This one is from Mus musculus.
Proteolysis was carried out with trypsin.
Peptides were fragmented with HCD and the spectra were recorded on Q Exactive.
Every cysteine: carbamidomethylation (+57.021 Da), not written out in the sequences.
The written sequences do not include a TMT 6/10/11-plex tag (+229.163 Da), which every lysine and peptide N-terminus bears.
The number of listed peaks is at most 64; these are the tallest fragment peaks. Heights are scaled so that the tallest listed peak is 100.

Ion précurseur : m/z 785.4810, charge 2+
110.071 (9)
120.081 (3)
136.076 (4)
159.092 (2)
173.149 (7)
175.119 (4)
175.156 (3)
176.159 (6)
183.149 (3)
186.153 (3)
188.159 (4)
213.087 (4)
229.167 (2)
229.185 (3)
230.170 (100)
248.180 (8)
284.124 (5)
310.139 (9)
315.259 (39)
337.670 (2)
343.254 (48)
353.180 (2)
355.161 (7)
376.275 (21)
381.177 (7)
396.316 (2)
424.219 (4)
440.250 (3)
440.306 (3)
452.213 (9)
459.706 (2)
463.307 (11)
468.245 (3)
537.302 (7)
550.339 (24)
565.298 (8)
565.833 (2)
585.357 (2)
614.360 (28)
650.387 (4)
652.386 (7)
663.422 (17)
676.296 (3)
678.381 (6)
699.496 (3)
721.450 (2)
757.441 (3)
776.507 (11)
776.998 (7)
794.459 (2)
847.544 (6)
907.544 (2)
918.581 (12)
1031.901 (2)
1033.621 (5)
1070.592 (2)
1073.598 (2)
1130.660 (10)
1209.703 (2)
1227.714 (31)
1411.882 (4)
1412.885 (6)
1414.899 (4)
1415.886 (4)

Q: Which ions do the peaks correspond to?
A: y1 +K at 376.275; y2 +S at 463.307; y3 +S at 550.339; y4 +L at 663.422; y5 +L at 776.507; y6 +A at 847.544; y7 +A at 918.581; y9 +PD at 1130.660; y9++ at 565.833; y10 +P at 1227.714; y10++ at 614.360; b1 +L at 343.254; b2 +P at 440.306; b4 +PD at 652.386; b6 +AA at 794.459; b7 +L at 907.544; y10-H2O at 1209.703; a1 at 315.259; PD internal at 213.087; PDA internal at 284.124; PPD internal at 310.139; PDAA internal at 355.161; PPDA internal at 381.177; PPDAA internal at 452.213; PDAAL internal at 468.245; PPDAAL internal at 565.298; tag ion at 230.170

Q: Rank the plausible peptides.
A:
* LPPDAALLSSK	0.99

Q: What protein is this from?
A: TBC1 domain family member 10A (Tbc1d10a, P58802), residues 412 to 422.